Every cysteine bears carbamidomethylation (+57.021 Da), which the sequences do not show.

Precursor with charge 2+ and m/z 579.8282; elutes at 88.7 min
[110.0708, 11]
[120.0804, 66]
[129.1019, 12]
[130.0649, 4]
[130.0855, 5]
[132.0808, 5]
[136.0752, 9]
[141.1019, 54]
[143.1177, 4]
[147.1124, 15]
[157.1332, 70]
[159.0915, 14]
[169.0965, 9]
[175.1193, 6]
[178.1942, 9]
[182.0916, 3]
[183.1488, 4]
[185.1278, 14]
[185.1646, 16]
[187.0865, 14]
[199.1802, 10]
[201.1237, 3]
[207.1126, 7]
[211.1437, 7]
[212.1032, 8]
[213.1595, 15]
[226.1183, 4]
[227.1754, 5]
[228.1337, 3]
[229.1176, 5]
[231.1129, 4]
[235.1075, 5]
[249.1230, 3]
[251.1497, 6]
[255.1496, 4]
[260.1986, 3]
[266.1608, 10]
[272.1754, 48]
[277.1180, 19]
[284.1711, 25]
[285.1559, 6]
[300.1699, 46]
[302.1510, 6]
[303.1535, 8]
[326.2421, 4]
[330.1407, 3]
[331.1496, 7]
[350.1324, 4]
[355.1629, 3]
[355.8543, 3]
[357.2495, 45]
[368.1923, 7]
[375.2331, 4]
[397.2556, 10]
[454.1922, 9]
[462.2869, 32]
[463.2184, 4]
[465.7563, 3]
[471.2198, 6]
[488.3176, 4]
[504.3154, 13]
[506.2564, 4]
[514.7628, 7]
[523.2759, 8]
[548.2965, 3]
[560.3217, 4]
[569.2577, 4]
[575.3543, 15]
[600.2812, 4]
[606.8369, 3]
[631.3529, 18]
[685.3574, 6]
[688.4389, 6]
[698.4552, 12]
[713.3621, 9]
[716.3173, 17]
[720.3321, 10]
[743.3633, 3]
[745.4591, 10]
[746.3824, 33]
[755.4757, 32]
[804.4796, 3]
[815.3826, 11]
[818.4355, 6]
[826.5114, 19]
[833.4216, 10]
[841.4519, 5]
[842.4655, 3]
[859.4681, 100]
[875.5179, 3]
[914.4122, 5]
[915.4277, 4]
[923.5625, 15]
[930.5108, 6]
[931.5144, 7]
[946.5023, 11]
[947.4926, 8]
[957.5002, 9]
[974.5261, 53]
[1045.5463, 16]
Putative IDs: {"AIDNGLAFPLK": "very high"}
Molecular formula: C54H87N13O15 | Theoretical neutral mass: 1157.6445 Da | Precursor error: -2.3 ppm | Explained intensity: 28% | Cleavages seen: 8 of 10 | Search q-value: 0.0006 | From protein: Phosphatidylinositol 4-kinase type 2-alpha (PI4K2A, Q9BTU6) | Protein positions: 344-354 | Protein's organism: Homo sapiens | Neutral mass: 1157.642 Da | Termini: one end was not made by the enzyme | Order taken from the database: A1-I2, D3-N4
Fragment assignments: 120.08 imm. F, 129.10 y1-18, 130.09 y1-17, 147.11 y1, 157.13 a2, 185.13 b2, 260.20 y2, 285.16 int NGL, 357.25 y3, 454.19 b5-17, 471.22 b5, 504.32 y4, 575.35 y5, 688.44 y6, 745.46 y7, 957.50 y9-17, 974.53 y9

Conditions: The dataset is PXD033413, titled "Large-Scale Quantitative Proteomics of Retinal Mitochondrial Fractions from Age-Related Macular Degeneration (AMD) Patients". Organism of origin: Homo sapiens. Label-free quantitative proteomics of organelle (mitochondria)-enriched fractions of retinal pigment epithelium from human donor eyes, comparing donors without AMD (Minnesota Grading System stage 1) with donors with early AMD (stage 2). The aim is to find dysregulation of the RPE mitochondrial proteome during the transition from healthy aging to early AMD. Proteins were cut into peptides with trypsin. Mass spectrometer used: Orbitrap Fusion Lumos.